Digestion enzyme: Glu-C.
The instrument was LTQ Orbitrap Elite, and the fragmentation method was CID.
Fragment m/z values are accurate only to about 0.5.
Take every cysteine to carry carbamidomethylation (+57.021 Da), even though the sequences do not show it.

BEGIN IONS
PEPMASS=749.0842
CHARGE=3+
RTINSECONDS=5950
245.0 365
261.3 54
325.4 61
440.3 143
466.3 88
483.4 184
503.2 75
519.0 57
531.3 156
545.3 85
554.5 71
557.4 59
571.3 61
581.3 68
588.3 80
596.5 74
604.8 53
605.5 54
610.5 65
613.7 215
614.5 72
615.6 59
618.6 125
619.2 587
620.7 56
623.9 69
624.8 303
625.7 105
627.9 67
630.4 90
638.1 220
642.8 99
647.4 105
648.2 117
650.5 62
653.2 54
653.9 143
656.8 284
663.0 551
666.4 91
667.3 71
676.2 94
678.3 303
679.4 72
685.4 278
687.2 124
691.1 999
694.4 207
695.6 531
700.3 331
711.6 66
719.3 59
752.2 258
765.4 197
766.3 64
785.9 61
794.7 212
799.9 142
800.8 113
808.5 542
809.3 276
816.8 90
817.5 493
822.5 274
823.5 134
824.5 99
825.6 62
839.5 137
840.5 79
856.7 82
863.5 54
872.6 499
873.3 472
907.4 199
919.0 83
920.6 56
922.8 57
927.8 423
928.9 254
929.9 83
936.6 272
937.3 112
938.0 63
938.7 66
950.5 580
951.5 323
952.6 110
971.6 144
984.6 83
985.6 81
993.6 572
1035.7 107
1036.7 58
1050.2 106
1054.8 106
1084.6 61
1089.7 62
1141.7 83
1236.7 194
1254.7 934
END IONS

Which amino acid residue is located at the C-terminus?
Glutamate [E].

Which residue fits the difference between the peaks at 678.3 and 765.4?
Measured gap 87.1 versus residue mass 87.0: a match to serine (S).

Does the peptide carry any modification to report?
Modifications to report: none.

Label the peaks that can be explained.
261.3	y(2) +IE
630.4	y(5) +KQI
856.7	y(7) +IL
971.6	y(8) +D
1084.6	y(9) +I
531.3	b(4)
678.3	b(5) +F
765.4	b(6) +S
822.5	b(7) +G
950.5	b(8) +K
581.3	b(10)^2 +PN
638.1	b(11)^2 +I
695.6	b(12)^2 +D
752.2	b(13)^2 +I
808.5	b(14)^2 +L
872.6	b(15)^2 +K
936.6	b(16)^2 +Q
624.8	b(16)^3
700.3	b(18)^3 +II
839.5	y(7)-NH3
679.4	b(5)+i
766.3	b(6)+i
823.5	b(7)+i
840.5	y(7)-NH3+i
951.5	b(8)+i

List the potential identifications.
RTCIFSGKPNIDILKQIIE - 99%

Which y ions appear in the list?
y2, y5, y7, y8 and y9.

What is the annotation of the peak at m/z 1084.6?
Assignment for m/z 1084.6: y(9), i.e. the last 9 residues (IDILKQIIE), charge 1+.

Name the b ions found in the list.
b4, b5, b6, b7, b8, b10, b11, b12, b13, b14, b15, b16 and b18.

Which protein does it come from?
Threonine synthase (thrc, Q42598), residues 488 to 506.